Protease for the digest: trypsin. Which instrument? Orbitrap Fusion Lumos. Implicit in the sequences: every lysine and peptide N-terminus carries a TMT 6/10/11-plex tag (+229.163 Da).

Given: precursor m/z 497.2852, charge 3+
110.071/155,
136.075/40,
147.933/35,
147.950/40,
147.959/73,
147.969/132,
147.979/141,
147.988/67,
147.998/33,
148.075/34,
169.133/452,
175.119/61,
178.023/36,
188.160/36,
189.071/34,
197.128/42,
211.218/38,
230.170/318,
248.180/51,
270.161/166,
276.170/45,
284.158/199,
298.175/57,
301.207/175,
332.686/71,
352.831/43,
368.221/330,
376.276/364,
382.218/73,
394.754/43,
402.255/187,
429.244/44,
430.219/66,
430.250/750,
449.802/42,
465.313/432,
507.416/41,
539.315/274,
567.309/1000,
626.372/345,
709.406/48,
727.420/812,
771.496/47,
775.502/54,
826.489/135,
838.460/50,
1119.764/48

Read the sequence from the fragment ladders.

From precursor m/z 497.2852 and charge 3+, the neutral mass comes to 1488.834 Da.

y ladder, starting at 19.018 for water plus a proton, read from the C-terminus:
y1 376.276: +357.258 = K(+229.16)
y3 626.372: +250.096 = a gap that fits C + F, or S + Y (order open)
y4 727.420: +101.048 = T
y5 826.489: +99.069 = V
From the final y ion to the full peptide (MH+): 663.35 = a gap, left open

Reading from the N-terminal end, the b series starts at a proton (1.007):
b1 301.207: +300.200 = A with the terminal +229.16
b2 430.250: +129.043 = E
b3 567.309: +137.059 = H

From b 567.309, y 826.489 and the neutral mass: 97.05 = P

Result: AEHPVT(250.096 Da)K, incomplete where a mass is shown.

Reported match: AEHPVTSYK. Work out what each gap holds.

- SY: calculated 250.095, observed 250.096
Whole peptide: calculated 1488.834 Da, measured 1488.834.

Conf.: confident, 99%
Fragment annotation: 567.309: b3, 727.420: y4, 430.250: b2, 169.133: internal-PV-CO, 376.276: y1, 626.372: y3, 230.170: cleaved tag, 539.315: a3, 284.158: b3 2+, 402.255: a2, 301.207: b1, 110.071: H immonium, 826.489: y5, 382.218: b5 2+, 332.686: b4 2+, 298.175: internal-PVT, 709.406: y4-H2O, 197.128: internal-PV, 136.075: Y immonium